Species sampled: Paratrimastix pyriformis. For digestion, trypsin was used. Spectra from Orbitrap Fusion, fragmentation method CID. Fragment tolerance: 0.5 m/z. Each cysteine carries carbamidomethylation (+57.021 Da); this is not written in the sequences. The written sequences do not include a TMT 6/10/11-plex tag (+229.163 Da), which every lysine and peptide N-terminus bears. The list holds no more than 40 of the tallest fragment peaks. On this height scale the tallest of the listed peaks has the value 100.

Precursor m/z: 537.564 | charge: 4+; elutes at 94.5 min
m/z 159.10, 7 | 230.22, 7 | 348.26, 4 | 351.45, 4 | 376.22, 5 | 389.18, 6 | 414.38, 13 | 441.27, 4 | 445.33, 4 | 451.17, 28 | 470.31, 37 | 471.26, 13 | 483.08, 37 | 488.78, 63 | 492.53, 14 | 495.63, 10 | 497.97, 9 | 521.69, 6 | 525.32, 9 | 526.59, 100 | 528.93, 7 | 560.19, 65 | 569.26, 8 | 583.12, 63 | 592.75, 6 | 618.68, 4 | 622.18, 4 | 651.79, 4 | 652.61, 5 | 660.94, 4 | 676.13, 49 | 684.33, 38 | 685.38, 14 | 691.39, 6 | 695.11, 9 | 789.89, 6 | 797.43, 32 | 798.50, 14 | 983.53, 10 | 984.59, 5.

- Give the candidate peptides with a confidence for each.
  - EPIDIWISHKPPTR, probability 99%

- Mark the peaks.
  y4 (470.31); y5^2 (414.38); y7^2 (526.59); y8^2 (583.12); y9^2 (676.13); y9^3 (451.17); y10^3 (488.78); y11^2 (789.89); b3 (569.26); b4 (684.33); b5 (797.43); b6 (983.53); b6^2 (492.53); b9^2 (660.94); b10^3 (560.19); b9-H2O^2 (651.79); W immonium (159.10); y4 isotope (471.26); b4 isotope (685.38); b5 isotope (798.50); b6 isotope (984.59)

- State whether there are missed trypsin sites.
  The peptide contains none.

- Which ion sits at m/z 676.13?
  m/z 676.13 corresponds to y9^2, i.e. the last 9 residues (WISHKPPTR), charge 2+.

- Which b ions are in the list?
  b3, b4, b5, b6, b9 and b10.